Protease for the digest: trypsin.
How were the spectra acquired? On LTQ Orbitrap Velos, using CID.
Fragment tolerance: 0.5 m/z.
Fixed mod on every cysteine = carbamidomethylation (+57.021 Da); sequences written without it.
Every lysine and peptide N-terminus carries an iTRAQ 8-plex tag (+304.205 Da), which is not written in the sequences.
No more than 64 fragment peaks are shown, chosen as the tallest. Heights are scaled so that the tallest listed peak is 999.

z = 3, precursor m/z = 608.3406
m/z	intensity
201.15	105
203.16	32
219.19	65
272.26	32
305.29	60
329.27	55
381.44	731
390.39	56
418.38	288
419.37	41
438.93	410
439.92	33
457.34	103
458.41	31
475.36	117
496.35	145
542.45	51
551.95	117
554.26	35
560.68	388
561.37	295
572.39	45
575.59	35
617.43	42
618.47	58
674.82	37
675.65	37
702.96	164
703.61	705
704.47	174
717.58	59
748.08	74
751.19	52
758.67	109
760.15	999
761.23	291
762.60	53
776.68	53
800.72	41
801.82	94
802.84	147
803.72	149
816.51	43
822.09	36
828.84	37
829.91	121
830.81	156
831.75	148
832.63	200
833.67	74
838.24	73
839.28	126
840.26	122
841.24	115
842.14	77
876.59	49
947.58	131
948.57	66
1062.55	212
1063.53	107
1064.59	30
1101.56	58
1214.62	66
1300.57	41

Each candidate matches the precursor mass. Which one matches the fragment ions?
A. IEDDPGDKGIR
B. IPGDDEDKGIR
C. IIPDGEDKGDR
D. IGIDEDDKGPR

D

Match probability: 99%
Ion assignments: 381.44 (y4^2+), 703.61 (y10^2+ or b4), 438.93 (y5^2+), 560.68 (y7^2+ or a3), 418.38 (b1), 1062.55 (b7), 832.63 (b5), 496.35 (y6^2+), 947.58 (b6), 551.95 (y7-H2O^2+), 475.36 (b2), 1063.53 (b7 13C), 457.34 (b2-H2O), 833.67 (b5 13C), 748.08 (b8^2+), 948.57 (b6 13C), 618.47 (y8^2+), 390.39 (a1), 329.27 (y3), 776.68 (b9^2+), 876.59 (y5), 419.37 (b1 13C), 674.82 (y9^2+), 272.26 (y2), 458.41 (b2-H2O 13C)